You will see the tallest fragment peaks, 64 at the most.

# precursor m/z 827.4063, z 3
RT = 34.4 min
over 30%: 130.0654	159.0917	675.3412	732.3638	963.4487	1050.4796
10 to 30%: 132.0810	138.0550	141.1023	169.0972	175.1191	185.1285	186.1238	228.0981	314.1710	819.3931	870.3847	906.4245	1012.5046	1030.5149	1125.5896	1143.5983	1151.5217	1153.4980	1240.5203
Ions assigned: 159.0917 immonium W | 175.1191 y1 | 186.1238 b1 | 675.3412 y7 | 732.3638 y8 | 819.3931 y9 | 906.4245 y10 | 963.4487 y11 | 1012.5046 b11-H2O | 1030.5149 b11 | 1050.4796 y12 | 1125.5896 b12-H2O | 1143.5983 b12 | 1151.5217 y13
Plausible peptides:
  [Carbamidomethyl]-KPGSSGTLSASIWTSGSSGPGSASTR 0.40
Neutral mass: 2479.197 Da

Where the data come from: The material is from Equus caballus. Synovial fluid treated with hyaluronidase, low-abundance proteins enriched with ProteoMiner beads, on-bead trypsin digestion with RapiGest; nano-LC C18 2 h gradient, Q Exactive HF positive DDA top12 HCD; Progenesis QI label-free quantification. Experimental condition: material: synovial fluid; health: osteochondrosis; extract: ProteoMiner low-abundance protein enrichment, on-bead tryptic digest. Proteins were cut into peptides with trypsin.